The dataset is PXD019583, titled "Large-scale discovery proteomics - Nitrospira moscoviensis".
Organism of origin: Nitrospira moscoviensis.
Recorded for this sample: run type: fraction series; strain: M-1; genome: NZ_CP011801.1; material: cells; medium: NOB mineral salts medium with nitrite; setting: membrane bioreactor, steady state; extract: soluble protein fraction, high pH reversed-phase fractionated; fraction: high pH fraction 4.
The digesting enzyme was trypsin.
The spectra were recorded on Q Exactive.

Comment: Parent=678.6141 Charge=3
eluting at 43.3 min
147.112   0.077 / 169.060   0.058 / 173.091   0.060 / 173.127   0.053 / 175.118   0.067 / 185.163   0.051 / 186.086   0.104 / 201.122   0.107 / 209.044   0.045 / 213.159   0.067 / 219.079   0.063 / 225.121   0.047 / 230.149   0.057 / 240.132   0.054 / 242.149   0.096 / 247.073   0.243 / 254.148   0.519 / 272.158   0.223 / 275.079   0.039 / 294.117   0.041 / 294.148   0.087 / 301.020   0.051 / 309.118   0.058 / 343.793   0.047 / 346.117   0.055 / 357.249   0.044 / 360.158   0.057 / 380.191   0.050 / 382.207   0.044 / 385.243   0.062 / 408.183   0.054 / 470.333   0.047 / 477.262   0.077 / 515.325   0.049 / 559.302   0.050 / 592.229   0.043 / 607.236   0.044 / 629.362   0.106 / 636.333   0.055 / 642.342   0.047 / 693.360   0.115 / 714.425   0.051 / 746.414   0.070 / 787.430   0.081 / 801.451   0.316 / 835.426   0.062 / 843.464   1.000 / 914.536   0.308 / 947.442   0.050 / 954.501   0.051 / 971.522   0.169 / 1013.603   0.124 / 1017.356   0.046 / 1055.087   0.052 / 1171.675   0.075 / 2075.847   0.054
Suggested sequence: MDLSSGSC[Carbamidomethyl]NAC[Carbamidomethyl]GTGGTALM[Oxidation]K, 0.90
Mods: carbamidomethylation on C8, carbamidomethylation on C11 and oxidation on M19 | Calculated monoisotopic mass: 2032.8322 Da | Matched intensity: 16% | Measured neutral mass: 2032.820 Da
Fragment assignments: 147.112 is y1, 219.079 is a2, 230.149 is y2-CH4SO, 247.073 is b2, 294.148 is y2, 360.158 is b3, 629.362 is y7-CH4SO, 636.333 is y6, 693.360 is y7, 787.430 is y9-CH4SO
Probably co-isolated: ATVLQPGGVTVSAR [z=2] - 173.091 is b2, 175.118 is y1, 272.158 is b3, 385.243 is b4, 746.414 is y8, 843.464 is y9, 971.522 is y10